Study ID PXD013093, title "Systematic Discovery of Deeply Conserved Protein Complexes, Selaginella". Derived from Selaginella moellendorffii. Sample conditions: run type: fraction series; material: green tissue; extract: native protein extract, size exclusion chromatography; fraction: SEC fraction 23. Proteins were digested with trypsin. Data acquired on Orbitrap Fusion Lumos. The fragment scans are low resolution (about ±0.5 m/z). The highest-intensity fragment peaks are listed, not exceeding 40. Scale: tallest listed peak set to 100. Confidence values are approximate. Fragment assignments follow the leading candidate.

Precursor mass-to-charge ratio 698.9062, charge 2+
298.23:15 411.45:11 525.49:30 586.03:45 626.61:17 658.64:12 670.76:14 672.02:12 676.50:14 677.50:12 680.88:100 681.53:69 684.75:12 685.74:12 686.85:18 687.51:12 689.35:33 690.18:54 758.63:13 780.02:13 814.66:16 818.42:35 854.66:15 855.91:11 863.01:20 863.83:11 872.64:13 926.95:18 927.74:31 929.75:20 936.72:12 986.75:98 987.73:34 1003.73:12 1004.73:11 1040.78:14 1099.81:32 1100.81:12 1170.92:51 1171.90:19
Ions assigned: {"525.49": "y5", "626.61": "y6 +T", "814.66": "y8 +ST", "929.75": "y9 +D", "986.75": "y10 +G", "1099.81": "y11 +L", "1170.92": "y12 +A", "586.03": "y12 2+", "411.45": "b4", "872.64": "b9", "1040.78": "b11 +PA", "854.66": "b9-H2O", "690.18": "precursor-H2O 2+", "987.73": "y10 iso1", "1100.81": "y11 iso1", "1171.90": "y12 iso1"}
Ranked matches:
1) LIALGDSTTPAPLK (confidence 99%)
PTMs: none
Molecular formula: C63H109N15O20
Theoretical neutral mass: 1395.7973 Da
Matched intensity: 48%
Observed mass: 1395.798 Da
Residues the ladder does not order: S7-T8, P10-A11, P12-K14